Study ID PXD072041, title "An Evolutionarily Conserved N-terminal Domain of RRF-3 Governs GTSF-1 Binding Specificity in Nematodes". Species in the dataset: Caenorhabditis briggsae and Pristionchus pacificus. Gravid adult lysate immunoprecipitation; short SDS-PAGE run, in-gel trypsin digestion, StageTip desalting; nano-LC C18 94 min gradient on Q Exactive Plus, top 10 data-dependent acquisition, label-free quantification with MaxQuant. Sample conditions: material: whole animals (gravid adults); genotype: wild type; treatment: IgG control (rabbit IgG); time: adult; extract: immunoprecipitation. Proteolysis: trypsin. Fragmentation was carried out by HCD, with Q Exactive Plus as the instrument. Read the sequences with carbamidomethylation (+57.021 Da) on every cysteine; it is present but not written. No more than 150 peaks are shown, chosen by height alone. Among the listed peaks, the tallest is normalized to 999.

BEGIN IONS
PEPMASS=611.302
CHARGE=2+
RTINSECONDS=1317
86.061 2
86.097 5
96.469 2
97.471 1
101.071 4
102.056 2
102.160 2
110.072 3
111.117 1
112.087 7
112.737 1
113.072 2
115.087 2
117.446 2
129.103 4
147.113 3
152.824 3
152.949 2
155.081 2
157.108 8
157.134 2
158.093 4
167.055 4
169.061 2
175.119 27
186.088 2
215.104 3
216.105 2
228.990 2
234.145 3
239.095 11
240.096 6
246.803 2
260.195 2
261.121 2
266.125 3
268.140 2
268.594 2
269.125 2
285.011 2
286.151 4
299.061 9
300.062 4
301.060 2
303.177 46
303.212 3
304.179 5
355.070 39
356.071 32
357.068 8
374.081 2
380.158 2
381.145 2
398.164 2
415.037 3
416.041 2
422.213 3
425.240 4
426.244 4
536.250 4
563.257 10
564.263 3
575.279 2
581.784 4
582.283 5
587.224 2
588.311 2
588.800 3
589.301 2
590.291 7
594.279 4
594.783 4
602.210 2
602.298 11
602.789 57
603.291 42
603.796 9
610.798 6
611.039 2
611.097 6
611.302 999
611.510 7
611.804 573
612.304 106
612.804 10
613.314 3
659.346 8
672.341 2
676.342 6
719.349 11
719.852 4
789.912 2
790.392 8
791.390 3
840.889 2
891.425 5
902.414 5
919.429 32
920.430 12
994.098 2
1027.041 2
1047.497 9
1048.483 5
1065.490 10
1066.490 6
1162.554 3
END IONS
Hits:
#1 RYNELNEQR, 99%
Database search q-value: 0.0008
From protein: Uncharacterized protein (WBGene00112426, A0A2A6CCN8)
Order not fixed by the main ion series: Y2-E4
Peak annotations: 86.097 imm. L/I; 101.071 imm. Q; 102.056 imm. E; 112.087 imm. R-NH3; 157.108 y1-H2O+; 158.093 y1-NH3+; 175.119 y1+; 286.151 y2-NH3+; 303.177 y2+; 304.179 y2+ 13C; 563.257 b4+; 564.263 b4+ 13C; 602.298 p-H2O++; 602.789 p-NH3++; 603.291 p-NH3++ 13C; 603.796 p-NH3++ 13C2; 611.302 p++; 611.804 p++ 13C; 612.304 p++ 13C2; 612.804 p++ 13C3; 659.346 y5+; 676.342 b5+; 790.392 b6+; 791.390 b6+ 13C; 919.429 b7+; 920.430 b7+ 13C; 1047.497 b8+; 1065.490 y8+; 1066.490 y8+ 13C